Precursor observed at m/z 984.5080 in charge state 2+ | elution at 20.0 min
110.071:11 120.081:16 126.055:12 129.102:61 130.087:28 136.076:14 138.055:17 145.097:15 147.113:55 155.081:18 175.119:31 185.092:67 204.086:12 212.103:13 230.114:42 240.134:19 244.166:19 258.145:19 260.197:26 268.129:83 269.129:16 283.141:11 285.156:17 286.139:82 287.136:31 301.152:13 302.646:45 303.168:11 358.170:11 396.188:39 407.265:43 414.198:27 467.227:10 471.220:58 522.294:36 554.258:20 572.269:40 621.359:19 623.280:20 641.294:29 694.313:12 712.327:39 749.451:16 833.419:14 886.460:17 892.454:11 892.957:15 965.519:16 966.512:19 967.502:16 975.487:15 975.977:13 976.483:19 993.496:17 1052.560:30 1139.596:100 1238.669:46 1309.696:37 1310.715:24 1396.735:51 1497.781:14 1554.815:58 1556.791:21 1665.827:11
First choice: (ac)-AATQGTSAVSSSEKVDFLK (0.99)
Precursor error: +8.5 ppm
Share of listed intensity explained: 77%
Cleavages seen: 16 of 18
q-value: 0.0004
Organism: Brachypodium distachyon
Neutral mass: 1967.001 Da
Order not shown by the fragments: A1-A2, S12-E13
Fragment ions:
  147.113 y1
  260.197 y2
  407.265 y3
  522.294 y4
  621.359 y5
  749.451 y6
  965.519 y8
  1052.560 y9
  1139.596 y10
  1238.669 y11
  1309.696 y12
  1396.735 y13
  1497.781 y14
  1554.815 y15
  892.454 y17(2+)
  185.092 b2
  286.139 b3
  414.198 b4
  471.220 b5
  572.269 b6
  129.102 y1-H2O
  130.087 y1-NH3
  1665.827 y16-NH3
  833.419 y16-NH3(2+)
  268.129 b3-H2O
  396.188 b4-H2O
  554.258 b6-H2O
  641.294 b7-H2O
  712.327 b8-H2O
  258.145 a3
  975.487 p-H2O(2+)
  975.977 p-NH3(2+)
  212.103 int(TQ-H2O)
  230.114 int(TQ)
  283.141 int(ATQ-H2O)
  287.136 int(TQG)
  301.152 int(ATQ)
  358.170 int(ATQG)
  120.081 Imm-F
  892.957 y17(2+) 13C
  976.483 p-NH3(2+) 13C

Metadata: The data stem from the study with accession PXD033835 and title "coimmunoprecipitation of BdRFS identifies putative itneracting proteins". The sample was prepared from Brachypodium distachyon. Experimental condition: material: leaf; health: healthy; extract: co-immunoprecipitation eluate, in-gel trypsin digest. Protease used: trypsin. Spectra were acquired by HCD fragmentation; the instrument was Q Exactive HF.